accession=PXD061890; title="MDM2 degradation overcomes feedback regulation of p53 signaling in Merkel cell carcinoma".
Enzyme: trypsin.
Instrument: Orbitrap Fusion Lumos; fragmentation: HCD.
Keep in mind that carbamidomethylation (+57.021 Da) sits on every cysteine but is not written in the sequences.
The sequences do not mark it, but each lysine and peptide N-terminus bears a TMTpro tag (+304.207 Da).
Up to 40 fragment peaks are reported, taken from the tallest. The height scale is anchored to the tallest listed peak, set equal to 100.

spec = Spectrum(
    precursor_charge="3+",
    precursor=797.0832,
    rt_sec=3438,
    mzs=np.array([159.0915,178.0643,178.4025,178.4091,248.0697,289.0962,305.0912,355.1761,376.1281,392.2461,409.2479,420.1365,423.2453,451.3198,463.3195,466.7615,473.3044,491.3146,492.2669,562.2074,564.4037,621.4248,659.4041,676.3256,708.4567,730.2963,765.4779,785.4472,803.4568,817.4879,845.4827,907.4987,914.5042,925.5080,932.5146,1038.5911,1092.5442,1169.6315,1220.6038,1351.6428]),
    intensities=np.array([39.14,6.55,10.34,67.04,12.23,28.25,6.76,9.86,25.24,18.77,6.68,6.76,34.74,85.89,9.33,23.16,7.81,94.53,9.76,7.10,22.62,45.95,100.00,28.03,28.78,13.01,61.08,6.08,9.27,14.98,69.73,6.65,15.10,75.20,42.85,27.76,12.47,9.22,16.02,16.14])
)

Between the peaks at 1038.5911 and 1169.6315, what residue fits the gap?
A residue mass of 131.0405, that of methionine (M), matches the observed gap of 131.0404.

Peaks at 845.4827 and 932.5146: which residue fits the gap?
The interval measures 87.0319 and matches serine (S), residue mass 87.0320.

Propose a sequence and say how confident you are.
SVPAWSCQMICGSGLK
Confidence: 99%

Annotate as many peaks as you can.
{"451.3198": "y1", "564.4037": "y2", "621.4248": "y3", "708.4567": "y4", "765.4779": "y5", "925.5080": "y6", "1038.5911": "y7", "1169.6315": "y8", "392.2461": "b1", "491.3146": "b2", "659.4041": "b4", "845.4827": "b5", "932.5146": "b6", "1092.5442": "b7", "1220.6038": "b8", "1351.6428": "b9", "907.4987": "y6-H2O", "473.3044": "b2-H2O", "914.5042": "b6-H2O", "463.3195": "a2", "817.4879": "a5", "248.0697": "internal SC", "289.0962": "internal CQ", "305.0912": "internal CGS", "355.1761": "internal PAW", "376.1281": "internal SCQ", "420.1365": "internal CQM", "562.2074": "internal WSCQ", "730.2963": "internal PAWSCQ", "159.0915": "imm(W)"}

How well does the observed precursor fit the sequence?
Error +1.2 ppm vs. calculated m/z 797.0823.